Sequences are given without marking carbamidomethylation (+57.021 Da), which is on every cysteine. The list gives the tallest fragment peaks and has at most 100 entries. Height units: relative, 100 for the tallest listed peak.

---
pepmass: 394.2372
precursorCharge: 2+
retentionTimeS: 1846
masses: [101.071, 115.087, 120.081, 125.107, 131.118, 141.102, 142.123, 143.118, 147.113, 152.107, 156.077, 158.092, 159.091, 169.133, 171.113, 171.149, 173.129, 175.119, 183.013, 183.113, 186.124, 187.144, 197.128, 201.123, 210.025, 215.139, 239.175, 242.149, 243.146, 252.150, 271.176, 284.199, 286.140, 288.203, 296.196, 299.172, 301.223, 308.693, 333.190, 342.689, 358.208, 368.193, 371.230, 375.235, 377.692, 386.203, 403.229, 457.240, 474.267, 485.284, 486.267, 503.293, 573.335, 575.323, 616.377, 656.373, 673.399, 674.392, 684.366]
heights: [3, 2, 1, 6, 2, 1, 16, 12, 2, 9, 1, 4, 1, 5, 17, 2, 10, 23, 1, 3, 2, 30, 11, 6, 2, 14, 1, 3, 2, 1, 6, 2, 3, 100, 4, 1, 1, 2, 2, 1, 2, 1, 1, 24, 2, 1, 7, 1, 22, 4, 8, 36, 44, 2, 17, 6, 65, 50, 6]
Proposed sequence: LTVADIR 0.99
Modified residues: none | Molecular formula: C34H62N10O11 | Bonds covered: 5 of 6 | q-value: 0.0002 | Stretches of unproven order: L1-T2
Ion assignments: 143.118 = VA-CO internal, 158.092 = y1-NH3, 171.113 = VA internal, 173.129 = TV-CO internal, 175.119 = y1, 183.113 = TV-H2O internal, 187.144 = a2, 197.128 = b2-H2O, 201.123 = TV internal, 215.139 = b2, 271.176 = y2-NH3, 286.140 = VAD internal, 288.203 = y2, 296.196 = b3-H2O, 386.203 = y3-NH3, 403.229 = y3, 457.240 = y4-NH3, 474.267 = y4, 573.335 = y5, 656.373 = y6-H2O

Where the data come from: The sample was obtained from Homo sapiens. The sample: strain: U2OS; material: cells. Proteolysis: trypsin. The experiment used Q Exactive as its mass spectrometer.